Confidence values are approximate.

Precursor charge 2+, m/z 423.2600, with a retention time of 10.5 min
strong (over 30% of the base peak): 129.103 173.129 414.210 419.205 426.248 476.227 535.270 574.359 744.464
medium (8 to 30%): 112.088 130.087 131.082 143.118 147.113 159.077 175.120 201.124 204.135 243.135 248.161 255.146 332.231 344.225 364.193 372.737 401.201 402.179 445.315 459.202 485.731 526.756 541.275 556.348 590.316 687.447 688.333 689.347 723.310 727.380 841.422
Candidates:
#1 TGIEIKGK 99%
Mods: none
Calculated mass: 844.5018 Da
Precursor mass error: +4.3 ppm
Intensity explained: 38%
Bond coverage: 7 of 7
From protein: Bifunctional protein FolD (folD, A0A1M6I5N1)
Location: 152-159
Observed mass: 844.505 Da
Fragment assignments: 574.36 y5, 129.10 y1-H2O, 744.46 y7, 445.32 y4, 147.11 y1, 159.08 b2, 687.45 y6, 204.14 y2, 332.23 y3, 372.74 y7^2, 130.09 y1-NH3, 556.35 y5-H2O, 344.23 y6^2, 131.08 a2, 401.20 b4

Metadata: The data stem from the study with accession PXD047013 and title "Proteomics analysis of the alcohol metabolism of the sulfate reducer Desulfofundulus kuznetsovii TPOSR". Sample source (organism): Desulfofundulus sp. TPOSR. Conditions of this sample: strain: TPOSR (DSM 110707); genome: GCF_011393055.1; material: cells; treatment: lactate (20 mM) as electron donor; time: mid-exponential phase. Cleavage enzyme: trypsin. Recorded with HCD fragmentation (instrument: Orbitrap Exploris 480).